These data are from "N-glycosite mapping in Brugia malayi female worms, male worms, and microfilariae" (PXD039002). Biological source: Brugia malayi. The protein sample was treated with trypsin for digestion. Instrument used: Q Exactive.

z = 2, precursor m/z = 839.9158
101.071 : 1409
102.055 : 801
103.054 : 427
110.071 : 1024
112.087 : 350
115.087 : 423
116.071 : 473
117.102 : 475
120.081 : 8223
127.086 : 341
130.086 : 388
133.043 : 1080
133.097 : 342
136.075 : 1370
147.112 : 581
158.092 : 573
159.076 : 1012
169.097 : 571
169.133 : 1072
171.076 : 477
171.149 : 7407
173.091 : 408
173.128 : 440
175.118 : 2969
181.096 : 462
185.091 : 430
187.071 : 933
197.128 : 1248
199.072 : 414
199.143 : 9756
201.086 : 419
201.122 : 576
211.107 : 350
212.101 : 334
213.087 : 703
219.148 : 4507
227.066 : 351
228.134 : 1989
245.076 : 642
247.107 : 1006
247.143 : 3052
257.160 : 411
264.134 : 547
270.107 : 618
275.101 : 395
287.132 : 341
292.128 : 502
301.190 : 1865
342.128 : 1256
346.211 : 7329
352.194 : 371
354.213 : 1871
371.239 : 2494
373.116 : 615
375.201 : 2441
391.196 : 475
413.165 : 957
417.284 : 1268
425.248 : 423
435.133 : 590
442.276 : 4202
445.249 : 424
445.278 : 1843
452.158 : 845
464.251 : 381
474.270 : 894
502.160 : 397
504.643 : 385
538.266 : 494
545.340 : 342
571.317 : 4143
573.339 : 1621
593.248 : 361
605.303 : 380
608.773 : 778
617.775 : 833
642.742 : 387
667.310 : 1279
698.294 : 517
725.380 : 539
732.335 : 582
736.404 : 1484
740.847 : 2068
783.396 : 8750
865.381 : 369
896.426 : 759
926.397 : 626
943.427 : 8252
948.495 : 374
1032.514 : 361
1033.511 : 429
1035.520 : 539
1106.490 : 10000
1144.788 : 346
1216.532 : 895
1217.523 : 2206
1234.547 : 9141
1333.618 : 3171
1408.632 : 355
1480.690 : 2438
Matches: {"VVFVQYC(+57.02)PDEAPVR": "99%"}
Mods: carbamidomethylation on C7
Precursor mass error: -0.9 ppm
Explained intensity: 87%
Bonds covered: 10 of 13
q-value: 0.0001
Fragment assignments:
175.118  y1
371.239  y3
442.276  y4
571.317  y5
783.396  y7
943.427  y8
1106.490  y9
1234.547  y10
617.775  y10++
1333.618  y11
667.310  y11++
1480.690  y12
740.847  y12++
199.143  b2
346.211  b3
445.278  b4
573.339  b5
736.404  b6
896.426  b7
158.092  y1-NH3
257.160  y2-NH3
354.213  y3-NH3
425.248  y4-NH3
926.397  y8-NH3
1216.532  y10-H2O
1217.523  y10-NH3
608.773  y10-H2O++
732.335  y12-NH3++
171.149  a2
417.284  a4
545.340  a5
169.097  AP internal
169.133  PV-CO internal
173.091  EA-CO internal
185.091  PD-CO internal
197.128  PV internal
201.086  EA internal
213.087  PD internal
219.148  VF-CO internal
227.066  DE-H2O internal
228.134  VQ internal
245.076  DE internal
247.143  VF internal
264.134  QY-CO internal
292.128  QY internal
342.128  PDE internal
373.116  C(+57.02)PD internal
375.201  FVQ internal
391.196  VQY internal
413.165  PDEA internal
452.158  QYC(+57.02) internal
474.270  VFVQ internal
502.160  C(+57.02)PDE internal
538.266  FVQY internal
101.071  Q immonium
102.055  E immonium
112.087  R-NH3 immonium
120.081  F immonium
133.043  C(cam) immonium
136.075  Y immonium